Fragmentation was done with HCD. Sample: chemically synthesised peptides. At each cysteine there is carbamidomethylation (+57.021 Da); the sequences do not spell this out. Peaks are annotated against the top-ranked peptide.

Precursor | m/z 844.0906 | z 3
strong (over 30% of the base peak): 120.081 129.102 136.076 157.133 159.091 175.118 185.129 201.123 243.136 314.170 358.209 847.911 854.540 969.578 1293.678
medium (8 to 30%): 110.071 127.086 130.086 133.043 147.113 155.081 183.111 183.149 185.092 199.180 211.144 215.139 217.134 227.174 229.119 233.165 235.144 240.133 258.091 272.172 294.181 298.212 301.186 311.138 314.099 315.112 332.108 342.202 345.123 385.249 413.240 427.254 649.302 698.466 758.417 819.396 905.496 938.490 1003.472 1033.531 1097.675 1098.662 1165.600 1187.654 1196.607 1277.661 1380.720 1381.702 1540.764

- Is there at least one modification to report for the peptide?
  No, none to report.

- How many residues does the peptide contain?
  The peptide is 22 residues long.

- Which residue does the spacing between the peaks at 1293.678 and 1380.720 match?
  The gap amounts to 87.042; the matching residue is serine (S) at residue mass 87.032.

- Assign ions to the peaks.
  120.08 Imm-F, 127.09 int(GP-CO), 129.10 y1-H2O, 130.09 y1-NH3, 133.04 Imm-C(cam), 136.08 Imm-Y, 147.11 y1, 155.08 int(GP), 157.13 a2, 185.09 int(SP), 185.13 b2, 201.12 int(EV-CO), 229.12 int(EV), 258.09 int(PC), 298.21 b3, 301.19 y3, 311.14 int(YF), 314.17 int(ALE), 315.11 int(GPC), 342.20 int(LEV), 345.12 int(PCS), 358.21 y4, 413.24 int(ALEV), 427.25 b4, 819.40 y14++, 847.91 y15++, 905.50 y8, 1196.61 y10, 1293.68 y11, 1380.72 y12, 1540.76 y13

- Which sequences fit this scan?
  LALEVYFGPCSPYQFRLMGPGK
P(correct): 99%
Alternatives: none

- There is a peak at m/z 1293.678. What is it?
  That's y11 at m/z 1293.678, in other words the last 11 residues (PYQFRLMGPGK), charge 1+.